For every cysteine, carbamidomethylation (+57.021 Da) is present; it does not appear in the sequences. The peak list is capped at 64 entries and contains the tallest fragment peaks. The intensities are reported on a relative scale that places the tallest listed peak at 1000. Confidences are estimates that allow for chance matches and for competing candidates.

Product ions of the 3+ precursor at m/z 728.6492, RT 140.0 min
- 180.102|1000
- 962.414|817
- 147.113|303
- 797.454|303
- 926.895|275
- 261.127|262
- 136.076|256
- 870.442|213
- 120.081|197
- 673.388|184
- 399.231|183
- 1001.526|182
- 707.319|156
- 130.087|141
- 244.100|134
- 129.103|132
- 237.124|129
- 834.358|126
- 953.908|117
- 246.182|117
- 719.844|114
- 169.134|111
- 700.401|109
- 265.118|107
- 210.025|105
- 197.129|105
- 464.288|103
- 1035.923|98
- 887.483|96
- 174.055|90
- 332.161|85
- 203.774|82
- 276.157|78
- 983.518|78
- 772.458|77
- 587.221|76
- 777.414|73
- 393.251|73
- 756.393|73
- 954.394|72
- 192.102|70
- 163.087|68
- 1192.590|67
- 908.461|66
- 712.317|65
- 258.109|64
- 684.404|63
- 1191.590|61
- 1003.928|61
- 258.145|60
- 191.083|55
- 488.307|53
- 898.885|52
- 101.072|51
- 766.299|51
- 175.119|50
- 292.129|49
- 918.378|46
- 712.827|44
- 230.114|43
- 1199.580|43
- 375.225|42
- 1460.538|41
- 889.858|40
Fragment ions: 147.113 [y1 +K], 246.182 [y2 +V], 393.251 [y3 +F], 197.129 [y3++], 464.288 [y4 +A], 756.393 [y6 +YE], 870.442 [y7 +N], 983.518 [y8 +I], 834.358 [y14++], 926.895 [y16++ +GQ], 962.414 [y17++ +A], 1035.923 [y18++ +M[Oxidation]], 261.127 [b2 +LM[Oxidation]], 332.161 [b3 +A], 129.103 [y1-H2O], 130.087 [y1-NH3], 918.378 [y16-NH3++], 953.908 [y17-NH3++], 1003.928 [y18-CH4SO++], 707.319 [precursor-CH4SO+++], 230.114 [internal QE-CO], 258.109 [internal QE], 101.072 [Imm-Q], 120.081 [Imm-F], 136.076 [Imm-Y]
Peptide matches: {"LM[Oxidation]AGQEDSNGCINYEAFVK plus a sodium ion in place of a proton (+21.982 Da), site not determined": "90%"}

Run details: Taxonomy: Homo sapiens. The sample: run type: pooled QC; method: Q Exactive HF-X, label-free data-dependent acquisition, unfractionated. The enzyme used for digestion was trypsin. Fragmentation was done with HCD.